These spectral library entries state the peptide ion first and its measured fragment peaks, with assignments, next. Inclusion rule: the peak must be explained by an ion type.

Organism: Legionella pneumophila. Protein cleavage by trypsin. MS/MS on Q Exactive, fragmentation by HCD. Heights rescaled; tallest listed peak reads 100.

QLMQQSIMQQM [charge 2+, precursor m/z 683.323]
101.071 | 27% = a1; 104.053 | 44% = imm M; 150.058 | 25% = y1; 214.155 | 9% = a2; 242.150 | 13% = b2;
260.106 | 100% = y2-H2O; 261.090 | 43% = y2-NH3; 278.117 | 25% = y2; 356.163 | 12% = b3-NH3; 373.190 | 20% = b3;
388.164 | 40% = y3-H2O; 389.149 | 16% = y3-NH3; 484.222 | 10% = b4-NH3; 501.249 | 11% = b4; 520.189 | 9% = y4-NH3;
612.281 | 8% = b5-NH3; 629.308 | 9% = b5; 698.329 | 18% = b6-H2O; 716.339 | 11% = b6; 811.413 | 16% = b7-H2O;
829.423 | 13% = b7
Probability: 99%

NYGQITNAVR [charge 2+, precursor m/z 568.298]
101.071 | 4% = imm Q; 136.076 | 36% = imm Y; 175.119 | 11% = y1; 186.087 | 6% = internal GQ; 250.118 | 89% = a2;
261.087 | 8% = b2-NH3; 274.187 | 4% = y2; 278.113 | 28% = b2; 318.108 | 5% = b3-NH3; 335.134 | 8% = b3;
345.225 | 6% = y3; 349.150 | 5% = internal YGQ; 446.167 | 3% = b4-NH3; 459.268 | 8% = y4; 463.194 | 4% = b4;
560.315 | 48% = y5; 673.399 | 38% = y6; 784.431 | 3% = y7-NH3; 801.458 | 21% = y7; 841.453 | 9% = y8-NH3;
858.479 | 100% = y8
Probability: 99%